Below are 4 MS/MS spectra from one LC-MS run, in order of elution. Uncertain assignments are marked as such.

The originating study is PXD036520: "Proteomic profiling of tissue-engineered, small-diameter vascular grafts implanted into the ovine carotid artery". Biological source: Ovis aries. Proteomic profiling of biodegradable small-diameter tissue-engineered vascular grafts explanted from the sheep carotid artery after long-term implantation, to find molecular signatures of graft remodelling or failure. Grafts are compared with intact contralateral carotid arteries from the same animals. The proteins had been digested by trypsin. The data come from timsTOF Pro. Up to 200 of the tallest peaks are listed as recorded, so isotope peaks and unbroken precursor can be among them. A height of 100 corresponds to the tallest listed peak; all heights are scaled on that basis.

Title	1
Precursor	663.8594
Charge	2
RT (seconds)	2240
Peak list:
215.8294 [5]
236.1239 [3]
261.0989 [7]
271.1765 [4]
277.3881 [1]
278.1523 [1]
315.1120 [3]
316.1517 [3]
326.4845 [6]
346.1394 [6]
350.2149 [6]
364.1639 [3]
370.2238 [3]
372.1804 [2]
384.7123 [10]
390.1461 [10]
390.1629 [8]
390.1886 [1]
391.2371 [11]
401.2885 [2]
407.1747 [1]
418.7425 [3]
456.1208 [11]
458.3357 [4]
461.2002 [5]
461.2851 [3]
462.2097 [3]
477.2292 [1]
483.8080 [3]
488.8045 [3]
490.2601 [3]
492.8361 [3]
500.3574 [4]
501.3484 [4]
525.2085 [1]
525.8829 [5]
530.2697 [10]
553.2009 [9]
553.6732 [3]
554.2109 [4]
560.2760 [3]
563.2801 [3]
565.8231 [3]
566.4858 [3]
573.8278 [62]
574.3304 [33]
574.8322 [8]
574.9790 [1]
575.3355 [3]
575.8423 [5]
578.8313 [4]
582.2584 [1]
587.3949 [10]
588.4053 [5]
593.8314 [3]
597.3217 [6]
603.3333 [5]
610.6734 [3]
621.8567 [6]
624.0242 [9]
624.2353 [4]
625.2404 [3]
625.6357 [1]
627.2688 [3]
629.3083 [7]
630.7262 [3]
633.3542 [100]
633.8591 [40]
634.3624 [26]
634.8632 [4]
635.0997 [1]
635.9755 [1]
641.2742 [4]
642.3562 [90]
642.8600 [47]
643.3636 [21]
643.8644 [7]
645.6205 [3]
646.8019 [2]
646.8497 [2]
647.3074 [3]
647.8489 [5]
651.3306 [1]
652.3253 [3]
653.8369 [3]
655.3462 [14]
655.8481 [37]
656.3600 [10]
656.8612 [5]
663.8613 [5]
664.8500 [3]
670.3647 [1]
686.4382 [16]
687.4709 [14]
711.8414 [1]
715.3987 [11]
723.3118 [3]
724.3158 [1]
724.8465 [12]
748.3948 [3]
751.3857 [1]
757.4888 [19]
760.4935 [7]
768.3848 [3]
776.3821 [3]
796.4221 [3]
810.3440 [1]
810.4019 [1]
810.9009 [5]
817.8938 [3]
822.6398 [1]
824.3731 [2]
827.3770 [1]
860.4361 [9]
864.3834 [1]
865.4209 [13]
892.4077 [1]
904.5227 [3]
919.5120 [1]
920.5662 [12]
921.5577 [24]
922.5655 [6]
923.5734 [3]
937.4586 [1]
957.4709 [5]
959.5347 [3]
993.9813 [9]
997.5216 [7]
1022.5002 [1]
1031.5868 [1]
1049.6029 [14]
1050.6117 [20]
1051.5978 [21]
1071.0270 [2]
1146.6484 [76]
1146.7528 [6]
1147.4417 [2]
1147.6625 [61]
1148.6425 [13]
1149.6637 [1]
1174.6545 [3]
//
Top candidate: [Carbamyl]-HPEYAVSVLLR
Reliability: strong
Also possible: none
Backbone bonds with an ion: 8 of 10
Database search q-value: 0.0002
What each peak is: y3 at 401.2885; y4 at 500.3574; y5 at 587.3949; y7 at 757.4888; y8 at 920.5662; y9 at 1049.6029; y10 at 1146.6484; y10++ at 573.8278; b3 at 407.1747; b5 at 641.2742; b7 at 827.3770; y2-NH3 at 271.1765; y9-H2O at 1031.5868; p-NH3++ at 655.3462; p++ at 663.8613; internal PEYAV at 560.2760; internal PEYAVS at 647.3074; y10++ 13C at 574.3304; y10++ 13C2 at 574.8322; y10++ 13C3 at 575.3355

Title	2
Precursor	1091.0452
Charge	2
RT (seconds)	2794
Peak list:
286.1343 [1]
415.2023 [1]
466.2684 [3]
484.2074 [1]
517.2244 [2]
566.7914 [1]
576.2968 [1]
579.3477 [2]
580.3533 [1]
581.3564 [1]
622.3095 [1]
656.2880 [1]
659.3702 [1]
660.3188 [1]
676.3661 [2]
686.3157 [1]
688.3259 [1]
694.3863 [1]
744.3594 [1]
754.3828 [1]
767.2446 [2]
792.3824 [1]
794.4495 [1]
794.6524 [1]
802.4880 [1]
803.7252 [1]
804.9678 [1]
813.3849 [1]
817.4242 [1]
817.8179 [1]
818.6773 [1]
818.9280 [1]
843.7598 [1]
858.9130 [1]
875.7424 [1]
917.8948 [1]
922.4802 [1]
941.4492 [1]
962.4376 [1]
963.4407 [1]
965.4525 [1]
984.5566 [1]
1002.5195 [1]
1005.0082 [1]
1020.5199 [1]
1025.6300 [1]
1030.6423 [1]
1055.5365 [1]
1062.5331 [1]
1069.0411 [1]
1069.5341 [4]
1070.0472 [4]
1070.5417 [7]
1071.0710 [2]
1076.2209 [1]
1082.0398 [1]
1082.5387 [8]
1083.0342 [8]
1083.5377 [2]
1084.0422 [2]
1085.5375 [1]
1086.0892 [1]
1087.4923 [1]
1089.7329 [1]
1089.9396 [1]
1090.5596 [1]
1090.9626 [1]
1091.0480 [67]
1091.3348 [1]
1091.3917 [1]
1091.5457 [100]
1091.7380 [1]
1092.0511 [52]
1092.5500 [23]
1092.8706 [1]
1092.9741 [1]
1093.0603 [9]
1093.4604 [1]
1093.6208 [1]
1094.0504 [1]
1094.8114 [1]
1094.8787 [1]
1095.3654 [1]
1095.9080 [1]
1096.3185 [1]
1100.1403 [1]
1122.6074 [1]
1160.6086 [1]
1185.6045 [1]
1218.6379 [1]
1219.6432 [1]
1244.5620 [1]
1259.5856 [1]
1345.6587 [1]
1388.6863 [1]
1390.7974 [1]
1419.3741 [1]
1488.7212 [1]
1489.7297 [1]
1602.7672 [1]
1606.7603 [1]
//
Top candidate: [Carbamyl]-EIFDSRGNPTVEVDLFTAK
Reliability: strong
Also possible: none
Backbone bonds with an ion: 9 of 18
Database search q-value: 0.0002
What each peak is: y4 at 466.2684; y5 at 579.3477; y6 at 694.3863; y8 at 922.4802; y10 at 1122.6074; y11 at 1219.6432; y15++ at 817.4242; y18++ at 1005.0082; b2 at 286.1343; b8 at 962.4376; b11 at 1259.5856; b13++ at 744.3594; b14 at 1602.7672; y6-H2O at 676.3661; b3-H2O at 415.2023; b12-NH3++ at 686.3157; p-H2O++ at 1082.0398; p-NH3++ at 1082.5387; y5 13C at 580.3533; y5 13C2 at 581.3564; b8 13C at 963.4407; p-NH3++ 13C at 1083.0342; p-NH3++ 13C2 at 1083.5377; p-NH3++ 13C3 at 1084.0422

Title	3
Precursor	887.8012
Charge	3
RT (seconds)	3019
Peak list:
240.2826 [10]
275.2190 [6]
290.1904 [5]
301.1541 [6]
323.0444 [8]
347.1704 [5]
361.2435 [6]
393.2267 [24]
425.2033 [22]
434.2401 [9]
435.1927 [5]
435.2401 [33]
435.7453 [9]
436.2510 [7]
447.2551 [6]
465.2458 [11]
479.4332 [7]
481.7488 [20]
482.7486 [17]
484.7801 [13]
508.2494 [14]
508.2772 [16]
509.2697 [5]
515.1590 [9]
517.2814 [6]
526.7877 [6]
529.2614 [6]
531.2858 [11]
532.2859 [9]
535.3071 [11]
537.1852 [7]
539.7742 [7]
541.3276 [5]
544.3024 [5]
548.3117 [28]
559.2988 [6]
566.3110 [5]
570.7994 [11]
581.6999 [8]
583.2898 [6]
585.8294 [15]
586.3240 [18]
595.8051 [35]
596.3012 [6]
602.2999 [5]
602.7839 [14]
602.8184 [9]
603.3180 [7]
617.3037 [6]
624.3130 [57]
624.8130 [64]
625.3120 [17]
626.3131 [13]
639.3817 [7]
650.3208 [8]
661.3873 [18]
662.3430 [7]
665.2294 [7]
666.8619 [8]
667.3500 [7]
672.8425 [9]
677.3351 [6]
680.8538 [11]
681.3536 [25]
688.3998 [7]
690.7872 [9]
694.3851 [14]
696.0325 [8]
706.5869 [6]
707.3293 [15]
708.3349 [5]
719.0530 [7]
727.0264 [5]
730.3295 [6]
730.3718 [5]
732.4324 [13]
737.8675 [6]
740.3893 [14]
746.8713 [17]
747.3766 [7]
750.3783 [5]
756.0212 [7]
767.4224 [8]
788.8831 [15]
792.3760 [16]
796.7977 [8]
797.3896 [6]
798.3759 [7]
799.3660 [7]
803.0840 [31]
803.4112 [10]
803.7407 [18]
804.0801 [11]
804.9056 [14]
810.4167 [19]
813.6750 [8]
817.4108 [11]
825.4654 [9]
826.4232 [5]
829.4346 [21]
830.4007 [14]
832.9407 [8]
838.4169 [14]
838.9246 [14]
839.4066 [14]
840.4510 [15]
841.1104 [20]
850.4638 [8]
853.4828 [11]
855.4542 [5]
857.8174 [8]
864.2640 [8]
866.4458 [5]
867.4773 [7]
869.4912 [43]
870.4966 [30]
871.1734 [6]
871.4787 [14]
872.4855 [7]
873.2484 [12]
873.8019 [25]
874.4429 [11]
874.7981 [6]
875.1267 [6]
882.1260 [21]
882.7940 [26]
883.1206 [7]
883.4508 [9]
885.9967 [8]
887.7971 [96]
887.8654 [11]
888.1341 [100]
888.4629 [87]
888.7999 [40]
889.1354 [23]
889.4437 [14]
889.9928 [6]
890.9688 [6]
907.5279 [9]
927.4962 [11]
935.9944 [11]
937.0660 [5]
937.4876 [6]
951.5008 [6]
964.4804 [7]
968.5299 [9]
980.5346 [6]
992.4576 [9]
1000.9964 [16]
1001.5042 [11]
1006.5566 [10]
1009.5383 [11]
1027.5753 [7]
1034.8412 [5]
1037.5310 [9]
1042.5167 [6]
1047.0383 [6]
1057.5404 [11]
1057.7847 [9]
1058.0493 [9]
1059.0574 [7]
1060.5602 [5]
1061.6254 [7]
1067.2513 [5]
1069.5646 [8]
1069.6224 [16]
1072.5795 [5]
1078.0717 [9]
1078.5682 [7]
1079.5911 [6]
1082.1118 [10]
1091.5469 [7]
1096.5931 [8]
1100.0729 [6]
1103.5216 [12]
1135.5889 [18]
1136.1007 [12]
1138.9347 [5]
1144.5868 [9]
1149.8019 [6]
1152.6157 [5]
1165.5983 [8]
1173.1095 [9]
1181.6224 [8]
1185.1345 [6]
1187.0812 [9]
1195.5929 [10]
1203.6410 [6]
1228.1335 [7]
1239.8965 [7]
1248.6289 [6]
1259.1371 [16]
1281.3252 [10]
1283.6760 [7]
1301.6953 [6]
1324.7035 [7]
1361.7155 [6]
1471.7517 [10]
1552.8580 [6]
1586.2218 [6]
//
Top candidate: [Carbamyl]-VIHDHFGIVEGLMTTVHAITATQK
Reliability: strong
Also possible: none
Backbone bonds with an ion: 18 of 23
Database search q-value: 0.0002
What each peak is: y4 at 447.2551; y5 at 548.3117; y6 at 661.3873; y7 at 732.4324; y8 at 869.4912; y8++ at 435.2401; y9++ at 484.7801; y10 at 1069.6224; y10++ at 535.3071; y11++ at 585.8294; y12 at 1301.6953; y16++ at 850.4638; y22++ at 1203.6410; b3 at 393.2267; b4 at 508.2494; b6 at 792.3760; b7++ at 425.2033; b8++ at 481.7488; b9++ at 531.2858; b10++ at 595.8051; b11++ at 624.3130; b12++ at 680.8538; b18++ at 1000.9964; b19++ at 1057.5404; y10-NH3++ at 526.7877; y12-H2O at 1283.6760; b15-H2O++ at 838.4169; p-NH3+++ at 882.1260; p+++ at 887.7971; internal ATQ at 301.1541; y8++ 13C at 435.7453; y8++ 13C2 at 436.2510; b10++ 13C at 596.3012; b11++ 13C at 624.8130; b11++ 13C2 at 625.3120; b15-H2O++ 13C at 838.9246; y8 13C at 870.4966; p+++ 13C at 888.1341; p+++ 13C2 at 888.4629; p+++ 13C3 at 888.7999; b18++ 13C at 1001.5042; b19++ 13C at 1058.0493

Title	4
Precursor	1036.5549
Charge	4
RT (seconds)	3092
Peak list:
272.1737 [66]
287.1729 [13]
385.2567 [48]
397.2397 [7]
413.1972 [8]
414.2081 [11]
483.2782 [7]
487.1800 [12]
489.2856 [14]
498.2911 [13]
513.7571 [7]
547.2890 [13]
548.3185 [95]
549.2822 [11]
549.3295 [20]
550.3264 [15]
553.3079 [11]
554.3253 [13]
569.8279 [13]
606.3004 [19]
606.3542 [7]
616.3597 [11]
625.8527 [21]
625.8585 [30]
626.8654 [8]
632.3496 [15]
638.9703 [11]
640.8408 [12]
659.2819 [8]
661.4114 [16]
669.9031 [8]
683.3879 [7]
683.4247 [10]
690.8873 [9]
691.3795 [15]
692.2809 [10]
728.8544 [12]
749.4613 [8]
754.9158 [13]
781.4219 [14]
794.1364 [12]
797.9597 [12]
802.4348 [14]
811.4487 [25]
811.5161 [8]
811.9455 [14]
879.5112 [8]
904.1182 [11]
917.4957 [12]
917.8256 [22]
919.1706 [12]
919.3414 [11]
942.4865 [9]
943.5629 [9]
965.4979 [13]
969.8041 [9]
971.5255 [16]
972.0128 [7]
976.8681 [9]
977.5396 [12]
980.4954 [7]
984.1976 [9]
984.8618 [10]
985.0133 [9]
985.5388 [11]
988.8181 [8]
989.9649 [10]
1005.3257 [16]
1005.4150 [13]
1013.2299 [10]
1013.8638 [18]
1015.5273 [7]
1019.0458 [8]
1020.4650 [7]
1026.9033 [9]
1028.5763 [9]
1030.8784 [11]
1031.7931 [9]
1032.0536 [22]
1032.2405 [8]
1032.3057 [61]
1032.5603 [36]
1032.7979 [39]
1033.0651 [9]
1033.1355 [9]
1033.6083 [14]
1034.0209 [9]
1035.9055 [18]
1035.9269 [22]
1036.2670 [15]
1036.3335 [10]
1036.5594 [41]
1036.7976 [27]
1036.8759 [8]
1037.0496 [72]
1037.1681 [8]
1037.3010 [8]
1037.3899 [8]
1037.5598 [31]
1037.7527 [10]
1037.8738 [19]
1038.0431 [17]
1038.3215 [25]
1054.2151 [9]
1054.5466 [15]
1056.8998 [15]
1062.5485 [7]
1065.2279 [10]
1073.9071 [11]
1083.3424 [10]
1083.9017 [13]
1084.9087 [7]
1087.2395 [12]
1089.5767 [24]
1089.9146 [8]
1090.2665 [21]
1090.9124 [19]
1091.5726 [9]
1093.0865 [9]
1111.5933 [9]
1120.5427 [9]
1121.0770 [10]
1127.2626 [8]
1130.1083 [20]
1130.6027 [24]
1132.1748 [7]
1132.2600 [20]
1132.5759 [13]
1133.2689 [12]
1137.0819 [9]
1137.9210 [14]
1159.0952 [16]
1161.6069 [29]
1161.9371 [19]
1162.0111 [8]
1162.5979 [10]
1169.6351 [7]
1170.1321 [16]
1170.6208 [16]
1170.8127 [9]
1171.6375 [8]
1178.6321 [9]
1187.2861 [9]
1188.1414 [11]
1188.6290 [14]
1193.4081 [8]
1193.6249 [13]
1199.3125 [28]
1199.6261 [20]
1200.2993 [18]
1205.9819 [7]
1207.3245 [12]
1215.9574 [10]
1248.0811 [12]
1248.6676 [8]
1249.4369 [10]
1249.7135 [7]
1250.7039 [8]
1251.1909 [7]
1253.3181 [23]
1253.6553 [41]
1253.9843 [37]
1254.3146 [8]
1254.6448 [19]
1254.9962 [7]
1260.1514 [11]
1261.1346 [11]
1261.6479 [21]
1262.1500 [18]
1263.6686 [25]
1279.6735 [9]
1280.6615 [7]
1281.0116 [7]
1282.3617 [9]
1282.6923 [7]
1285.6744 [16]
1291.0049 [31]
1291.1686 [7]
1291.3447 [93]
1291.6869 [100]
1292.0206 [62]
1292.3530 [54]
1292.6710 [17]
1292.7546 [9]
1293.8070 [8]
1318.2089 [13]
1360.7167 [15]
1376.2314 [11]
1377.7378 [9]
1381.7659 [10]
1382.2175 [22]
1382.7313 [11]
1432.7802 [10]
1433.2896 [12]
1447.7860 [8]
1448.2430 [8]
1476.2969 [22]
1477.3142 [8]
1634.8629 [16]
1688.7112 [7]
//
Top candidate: TGKPLSVELGPGIMGAIFDGIQ[Deamidated]RPLSDISSQTQSIYIPR
Reliability: very weak
Also possible: none
What each peak is: y2 at 272.1737; y3 at 385.2567; y4 at 548.3185; y5 at 661.4114; y8 at 977.5396; y8++ at 489.2856; y9++ at 553.3079; y11 at 1279.6735; y21++ at 1188.1414; y22++ at 1261.6479; y23++ at 1318.2089; y25++ at 1382.2175; y26+++ at 965.4979; y33+++ at 1187.2861; b3 at 287.1729; b7 at 683.4247; b13 at 1249.7135; b14++ at 690.8873; b16++ at 754.9158; b17++ at 811.4487; b23++ at 1170.1321; b27++ at 1376.2314; b28++ at 1432.7802; b29++ at 1476.2969; b33+++ at 1132.5759; b34+++ at 1161.6069; b35+++ at 1199.3125; b37+++ at 1291.3447; y17-H2O++ at 972.0128; y19-H2O++ at 1093.0865; b10-NH3++ at 483.2782; b13-H2O++ at 616.3597; b17-H2O++ at 802.4348; b21-NH3++ at 1019.0458; p-H2O++++ at 1032.0536; p-NH3++++ at 1032.3057; p++++ at 1036.5594; b17++ 13C at 811.9455; p-NH3++++ 13C at 1032.5603; b34+++ 13C at 1161.9371; y22++ 13C at 1262.1500; b37+++ 13C at 1291.6869; b37+++ 13C2 at 1292.0206; b37+++ 13C3 at 1292.3530; b28++ 13C at 1433.2896